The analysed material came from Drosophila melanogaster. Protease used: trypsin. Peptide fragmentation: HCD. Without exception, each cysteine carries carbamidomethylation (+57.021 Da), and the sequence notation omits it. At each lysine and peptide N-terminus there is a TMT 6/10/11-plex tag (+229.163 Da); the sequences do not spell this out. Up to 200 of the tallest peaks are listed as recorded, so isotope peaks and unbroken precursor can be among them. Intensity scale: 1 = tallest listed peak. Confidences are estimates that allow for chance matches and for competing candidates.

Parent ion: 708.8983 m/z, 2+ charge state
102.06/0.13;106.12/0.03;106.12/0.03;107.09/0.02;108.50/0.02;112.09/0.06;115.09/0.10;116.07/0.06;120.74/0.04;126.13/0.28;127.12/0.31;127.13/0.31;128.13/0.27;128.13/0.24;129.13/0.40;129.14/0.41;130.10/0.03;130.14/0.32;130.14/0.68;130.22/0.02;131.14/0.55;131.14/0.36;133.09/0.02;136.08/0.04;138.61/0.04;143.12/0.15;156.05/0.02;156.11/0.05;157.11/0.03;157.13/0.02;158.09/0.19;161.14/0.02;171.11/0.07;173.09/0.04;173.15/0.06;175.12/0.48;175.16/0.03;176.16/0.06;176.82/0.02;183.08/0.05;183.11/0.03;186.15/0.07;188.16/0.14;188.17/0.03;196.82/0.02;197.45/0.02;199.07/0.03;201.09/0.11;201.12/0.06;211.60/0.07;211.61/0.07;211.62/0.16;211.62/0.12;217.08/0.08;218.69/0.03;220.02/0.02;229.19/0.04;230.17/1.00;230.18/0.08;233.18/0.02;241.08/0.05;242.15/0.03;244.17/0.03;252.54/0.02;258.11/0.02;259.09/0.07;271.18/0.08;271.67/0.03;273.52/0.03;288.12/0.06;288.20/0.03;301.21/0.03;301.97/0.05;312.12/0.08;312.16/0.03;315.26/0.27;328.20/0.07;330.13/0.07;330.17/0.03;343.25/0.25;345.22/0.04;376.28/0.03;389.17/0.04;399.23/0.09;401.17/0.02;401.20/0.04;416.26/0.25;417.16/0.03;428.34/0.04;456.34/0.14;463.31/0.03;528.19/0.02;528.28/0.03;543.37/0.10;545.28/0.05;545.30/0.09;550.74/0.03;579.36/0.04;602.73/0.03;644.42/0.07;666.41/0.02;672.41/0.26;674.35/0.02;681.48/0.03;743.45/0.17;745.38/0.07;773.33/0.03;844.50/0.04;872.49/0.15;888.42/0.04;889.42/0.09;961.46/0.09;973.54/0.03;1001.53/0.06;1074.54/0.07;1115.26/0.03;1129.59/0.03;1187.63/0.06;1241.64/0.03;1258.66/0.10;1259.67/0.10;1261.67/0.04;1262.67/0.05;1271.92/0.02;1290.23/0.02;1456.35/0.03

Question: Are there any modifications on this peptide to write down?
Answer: None to report.

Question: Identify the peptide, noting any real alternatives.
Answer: LLSEAEEAGIR
P(correct): 99%

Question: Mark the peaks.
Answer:
102.06	imm. E
112.09	imm. R-NH3
126.13	reporter ion
127.12	reporter ion
127.13	reporter ion
128.13	reporter ion
128.13	reporter ion
129.13	reporter ion
129.14	reporter ion
130.14	reporter ion
130.14	reporter ion
131.14	reporter ion
131.14	reporter ion
157.11	y(1)-H2O
158.09	y(1)-NH3
175.12	y(1)
230.17	tag ion
242.15	AGI internal
258.11	EAG internal
271.18	y(2)-NH3
288.12	SEA internal
288.20	y(2)
312.12	EAE-H2O internal
312.16	LSE-H2O internal
315.26	a(1)
328.20	y(3)-NH3
330.13	EAE internal
330.17	LSE internal
343.25	b(1)
345.22	y(3)
399.23	y(4)-NH3
401.17	AEEA internal
401.20	LSEA internal
416.26	y(4)
417.16	SEAE internal
428.34	a(2)
456.34	b(2)
528.28	y(5)-NH3
543.37	b(3)
545.30	y(5)
644.42	a(4)
672.41	b(4)
674.35	y(6)
743.45	b(5)
745.38	y(7)
844.50	a(6)
872.49	b(6)
961.46	y(9)
973.54	a(7)
1001.53	b(7)
1074.54	y(10)
1129.59	b(9)